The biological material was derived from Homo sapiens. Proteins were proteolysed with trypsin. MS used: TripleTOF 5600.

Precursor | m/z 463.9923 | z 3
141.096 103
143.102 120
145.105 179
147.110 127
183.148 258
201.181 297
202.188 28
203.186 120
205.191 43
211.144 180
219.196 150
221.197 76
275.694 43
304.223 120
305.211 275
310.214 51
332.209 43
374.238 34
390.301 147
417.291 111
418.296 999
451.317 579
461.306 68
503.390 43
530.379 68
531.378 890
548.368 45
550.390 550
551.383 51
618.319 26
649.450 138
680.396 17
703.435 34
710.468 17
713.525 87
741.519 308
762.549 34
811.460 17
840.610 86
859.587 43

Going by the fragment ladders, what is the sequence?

The neutral mass of the precursor (m/z 463.9923, 3+) is 1388.955 Da.

In the y series, reading runs from the C-terminus and begins at water plus a proton (19.018):
y1 451.317: +432.299 = K(+304.21)
y2 550.390: +99.073 = V
y3 649.450: +99.060 = V
y4 762.549: +113.099 = L/I
y5 859.587: +97.038 = P
From the last y ion to the intact peptide (MH+): 530.38 = a gap consistent with L/I + L/I, after taking off the terminal +304.21

Take a proton (1.007) as the start and read the b series from the N-terminus:
b1 418.296: +417.289 = L/I with the terminal +304.21
b2 531.378: +113.082 = L/I
b4 741.519: +210.141 = a gap that could be L/I + P
Mass difference, last b ion to MH+ minus H2O: 630.43 = a gap of unknown composition

Peptide matched to the spectrum: [iTRAQ8plex]-IIPLVVK[iTRAQ8plex], computed mass 1388.958 Da. Caveat: nothing in these steps tells L from I.

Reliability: 0.98
Assigned peaks:
| m/z | ion |
|---|---|
| 183.148 | internal-IP-CO |
| 211.144 | internal-IP |
| 275.694 | y2++ |
| 305.211 | cleaved tag |
| 310.214 | internal-PLV |
| 390.301 | a1 |
| 418.296 | b1 |
| 451.317 | y1 |
| 503.390 | a2 |
| 531.378 | b2 |
| 550.390 | y2 |
| 649.450 | y3 |
| 713.525 | a4 |
| 741.519 | b4 |
| 762.549 | y4 |
| 859.587 | y5 |